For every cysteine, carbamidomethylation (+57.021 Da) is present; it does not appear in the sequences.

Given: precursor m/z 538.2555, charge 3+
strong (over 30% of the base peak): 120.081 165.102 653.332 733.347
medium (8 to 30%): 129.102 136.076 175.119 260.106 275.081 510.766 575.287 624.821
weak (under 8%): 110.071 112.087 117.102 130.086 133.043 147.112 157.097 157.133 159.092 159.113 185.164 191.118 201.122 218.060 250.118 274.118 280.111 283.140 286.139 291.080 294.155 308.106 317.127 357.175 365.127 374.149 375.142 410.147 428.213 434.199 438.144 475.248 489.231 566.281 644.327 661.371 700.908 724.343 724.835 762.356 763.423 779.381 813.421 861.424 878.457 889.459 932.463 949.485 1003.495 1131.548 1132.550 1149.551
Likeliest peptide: FCGVEAAVSEMTRR
Probability: 99%
Competing matches: -
PTMs: only the fixed ones; Calculated mass: 1611.7497 Da; Error: -3.1 ppm; Source protein: Phosphoserine phosphatase (Psph, Q99LS3); Protein positions: 37-50; Observed mass: 1611.745 Da; Stretches of unproven order: S9-R13
Explained peaks: 653.332 = y12^2+ | 120.081 = immonium F | 733.347 = y13^2+ | 575.287 = y10^2+ | 510.766 = y9^2+ | 624.821 = y11^2+ | 129.102 = internal GV-CO | 175.119 = y1 | 762.356 = y6-NH3 | 308.106 = b2 | 861.424 = y7-NH3 | 644.327 = y12-H2O^2+ | 133.043 = immonium C(cam) | 724.835 = y13-NH3^2+ | 280.111 = a2 | 475.248 = y8^2+ | 566.281 = y10-H2O^2+ | 365.127 = b3 | 218.060 = internal CG | 779.381 = y6 | 317.127 = internal CGV | 157.097 = internal GV | 1003.495 = y9-NH3 | 932.463 = y8-NH3 | 1132.550 = y10-NH3 | 286.139 = internal GVE | 1131.548 = y10-H2O | 489.231 = y13^3+ | 949.485 = y8 | 878.457 = y7 | 357.175 = internal GVEA | 724.343 = y13-H2O^2+ | 112.087 = immonium R-NH3

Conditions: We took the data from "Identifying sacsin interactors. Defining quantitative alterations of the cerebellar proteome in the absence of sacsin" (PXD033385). The study's record names Homo sapiens and Mus musculus. The sample: strain: C57BL/6; material: cerebellum; genotype: wild type; extract: whole tissue lysate (8 M urea); method: Orbitrap Exploris 480. The peptides come from proteins digested with trypsin. The spectra were recorded with HCD fragmentation.